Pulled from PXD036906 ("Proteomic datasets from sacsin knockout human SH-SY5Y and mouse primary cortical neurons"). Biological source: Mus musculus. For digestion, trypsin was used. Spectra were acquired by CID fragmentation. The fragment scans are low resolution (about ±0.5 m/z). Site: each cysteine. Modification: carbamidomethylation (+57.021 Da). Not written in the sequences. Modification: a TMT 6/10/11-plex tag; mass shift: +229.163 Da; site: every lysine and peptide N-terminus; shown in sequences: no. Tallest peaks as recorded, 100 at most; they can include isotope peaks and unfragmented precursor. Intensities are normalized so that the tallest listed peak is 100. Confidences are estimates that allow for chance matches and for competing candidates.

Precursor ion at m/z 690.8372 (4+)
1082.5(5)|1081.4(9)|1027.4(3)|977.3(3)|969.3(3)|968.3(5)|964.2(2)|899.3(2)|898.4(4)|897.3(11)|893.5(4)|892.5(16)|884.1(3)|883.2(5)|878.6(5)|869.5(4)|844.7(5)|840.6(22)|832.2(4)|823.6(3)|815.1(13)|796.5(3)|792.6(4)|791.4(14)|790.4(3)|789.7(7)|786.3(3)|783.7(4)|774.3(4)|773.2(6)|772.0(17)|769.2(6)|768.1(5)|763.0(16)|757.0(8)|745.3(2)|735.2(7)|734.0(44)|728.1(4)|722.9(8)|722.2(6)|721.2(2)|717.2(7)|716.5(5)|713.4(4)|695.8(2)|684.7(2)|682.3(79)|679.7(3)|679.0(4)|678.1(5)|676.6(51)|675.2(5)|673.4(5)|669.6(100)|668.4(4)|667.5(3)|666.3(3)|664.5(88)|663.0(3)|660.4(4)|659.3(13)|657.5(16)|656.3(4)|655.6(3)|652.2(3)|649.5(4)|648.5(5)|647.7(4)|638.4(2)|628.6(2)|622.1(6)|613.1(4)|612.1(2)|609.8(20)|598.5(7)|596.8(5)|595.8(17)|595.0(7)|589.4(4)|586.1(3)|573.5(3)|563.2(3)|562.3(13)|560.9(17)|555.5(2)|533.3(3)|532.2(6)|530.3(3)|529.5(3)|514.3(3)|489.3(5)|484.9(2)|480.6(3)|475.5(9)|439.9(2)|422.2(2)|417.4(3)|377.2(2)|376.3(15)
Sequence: SCCD(-18.01)YALHVDITHWNDSVK [tentative, 45%]; S(-18.01)CCDYALHVDITHWNDSVK [tentative, 45%]
Protein's organism: Mus musculus | Measured neutral mass: 2759.320 Da
Assigned peaks (top candidate): 376.3 y_1, 377.2 y_1 iso1, 560.9 y_12+++, 562.3 y_3, 563.2 y_3 iso1, 609.8 b_8++, 657.5 b_14+++, 659.3 b_9++ or y_4-H2O, 664.5 y_9++, 676.6 y_15+++, 734.0 b_16+++, 763.0 y_11-H2O++ or b_17+++, 772.0 y_11++, 791.4 y_5, 840.6 y_12++, 892.5 b_13++, 897.3 b_5, 898.4 b_5 iso1, 968.3 b_6, 969.3 b_6 iso1, 1081.4 b_7, 1082.5 b_7 iso1